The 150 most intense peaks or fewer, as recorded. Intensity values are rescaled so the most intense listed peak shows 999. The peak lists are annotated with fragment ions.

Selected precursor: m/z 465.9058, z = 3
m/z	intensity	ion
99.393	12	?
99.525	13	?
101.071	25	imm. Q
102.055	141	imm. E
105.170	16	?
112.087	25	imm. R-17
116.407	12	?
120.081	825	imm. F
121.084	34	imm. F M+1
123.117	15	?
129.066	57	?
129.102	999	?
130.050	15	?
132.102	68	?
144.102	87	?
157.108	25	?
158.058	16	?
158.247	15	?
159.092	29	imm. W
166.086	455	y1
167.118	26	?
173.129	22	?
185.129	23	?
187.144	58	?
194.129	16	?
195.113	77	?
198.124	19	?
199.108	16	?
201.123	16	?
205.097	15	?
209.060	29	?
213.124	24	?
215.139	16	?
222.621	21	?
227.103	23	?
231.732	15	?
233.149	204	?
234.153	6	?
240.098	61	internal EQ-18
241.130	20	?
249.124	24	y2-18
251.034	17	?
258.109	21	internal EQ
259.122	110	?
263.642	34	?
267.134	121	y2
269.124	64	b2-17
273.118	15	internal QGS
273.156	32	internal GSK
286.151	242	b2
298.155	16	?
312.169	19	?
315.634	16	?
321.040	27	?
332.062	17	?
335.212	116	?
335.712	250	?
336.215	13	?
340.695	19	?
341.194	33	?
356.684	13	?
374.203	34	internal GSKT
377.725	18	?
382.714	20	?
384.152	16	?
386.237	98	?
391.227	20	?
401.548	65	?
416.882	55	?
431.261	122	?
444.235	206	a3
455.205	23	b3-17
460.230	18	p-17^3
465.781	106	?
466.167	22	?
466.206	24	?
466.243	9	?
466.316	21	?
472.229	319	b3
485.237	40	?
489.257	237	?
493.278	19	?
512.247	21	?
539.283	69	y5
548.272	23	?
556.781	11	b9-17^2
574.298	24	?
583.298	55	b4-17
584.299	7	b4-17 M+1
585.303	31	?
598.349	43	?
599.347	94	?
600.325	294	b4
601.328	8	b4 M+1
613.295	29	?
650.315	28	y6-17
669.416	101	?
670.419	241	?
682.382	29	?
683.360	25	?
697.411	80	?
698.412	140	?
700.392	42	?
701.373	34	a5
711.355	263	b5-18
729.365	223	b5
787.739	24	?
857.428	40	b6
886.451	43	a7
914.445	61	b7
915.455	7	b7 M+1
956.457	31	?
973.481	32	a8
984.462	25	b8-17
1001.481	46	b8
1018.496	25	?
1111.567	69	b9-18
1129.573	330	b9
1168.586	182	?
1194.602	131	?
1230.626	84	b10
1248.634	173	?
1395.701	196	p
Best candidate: REWKEQGSKTF
Certainty: firm
Formula: C62H94N18O19 | Calculated monoisotopic mass: 1394.6943 Da | Mass error: +0.9 ppm | Matched intensity: 48% | Cleavages seen: 9 of 10 | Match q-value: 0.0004

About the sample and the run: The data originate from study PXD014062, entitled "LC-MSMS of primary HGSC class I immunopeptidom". Taxon: Homo sapiens. Sample conditions: material: ovarian tumor tissue; clinical group: high-grade serous ovarian carcinoma; extract: MHC class I immunoprecipitated peptides (W6/32). The experiment did not involve protease digestion of the sample. Spectra were acquired on Q Exactive HF.